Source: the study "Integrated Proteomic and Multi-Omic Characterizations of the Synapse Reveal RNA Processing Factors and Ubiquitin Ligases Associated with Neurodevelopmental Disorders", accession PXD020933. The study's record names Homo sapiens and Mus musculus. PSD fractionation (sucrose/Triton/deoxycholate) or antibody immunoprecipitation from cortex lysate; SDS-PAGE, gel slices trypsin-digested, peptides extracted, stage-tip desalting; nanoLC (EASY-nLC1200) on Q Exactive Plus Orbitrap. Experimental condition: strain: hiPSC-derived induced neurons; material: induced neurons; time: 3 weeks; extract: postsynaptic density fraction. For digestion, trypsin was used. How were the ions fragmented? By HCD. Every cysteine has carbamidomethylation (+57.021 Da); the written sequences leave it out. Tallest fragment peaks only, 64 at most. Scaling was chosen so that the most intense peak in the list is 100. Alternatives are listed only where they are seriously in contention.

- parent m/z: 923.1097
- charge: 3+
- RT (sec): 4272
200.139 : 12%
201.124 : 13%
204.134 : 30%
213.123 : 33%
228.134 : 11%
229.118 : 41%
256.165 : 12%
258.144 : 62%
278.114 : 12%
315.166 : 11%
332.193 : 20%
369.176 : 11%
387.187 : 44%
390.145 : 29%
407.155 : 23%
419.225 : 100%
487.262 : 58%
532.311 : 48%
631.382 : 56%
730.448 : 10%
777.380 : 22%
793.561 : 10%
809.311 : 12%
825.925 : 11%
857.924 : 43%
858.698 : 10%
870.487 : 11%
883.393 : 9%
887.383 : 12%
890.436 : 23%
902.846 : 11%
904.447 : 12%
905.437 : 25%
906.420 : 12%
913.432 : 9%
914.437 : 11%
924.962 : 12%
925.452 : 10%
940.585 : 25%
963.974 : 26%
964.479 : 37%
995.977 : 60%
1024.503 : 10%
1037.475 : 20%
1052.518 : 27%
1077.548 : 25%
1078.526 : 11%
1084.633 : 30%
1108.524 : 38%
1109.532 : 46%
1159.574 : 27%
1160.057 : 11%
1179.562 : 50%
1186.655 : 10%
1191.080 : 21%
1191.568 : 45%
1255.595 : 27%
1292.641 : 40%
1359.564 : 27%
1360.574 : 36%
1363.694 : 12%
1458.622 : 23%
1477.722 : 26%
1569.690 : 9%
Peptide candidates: {"SAVEYNIFEGM(ox)ECHGSPLVVISQGK": "secure"}
Formula: C120H187N31O40S2 | Matched intensity: 55% | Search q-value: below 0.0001 | Protein: Dihydropyrimidinase-related protein 1 (CRMP1, Q14194) | Protein positions: 427-451 | Protein's organism: Homo sapiens | Order not fixed by the main ion series: S1-V3, F8-E9, G10-H14, G15-S16, P17-L18, G24-K25
Labelled peaks: 200.139 is int. NI-CO, 201.124 is int. IS, 204.134 is y2, 228.134 is int. NI, 229.118 is int. VE, 258.144 is b3, 278.114 is int. YN, 315.166 is y3-NH3, 332.193 is y3, 369.176 is b4-H2O, 387.187 is b4, 407.155 is int. EYN, 419.225 is y4, 532.311 is y5, 631.382 is y6, 730.448 is y7, 777.380 is b7, 825.925 is y16-CH4SO^2+, 857.924 is y16^2+, 913.432 is y17-H2O^2+, 940.585 is y9, 963.974 is y18-CH4SO^2+, 964.479 is y18-CH4SO^2+ 13C, 995.977 is y18^2+, 1052.518 is y19^2+, 1084.633 is y11, 1109.532 is y20^2+, 1191.080 is y21^2+, 1255.595 is y22^2+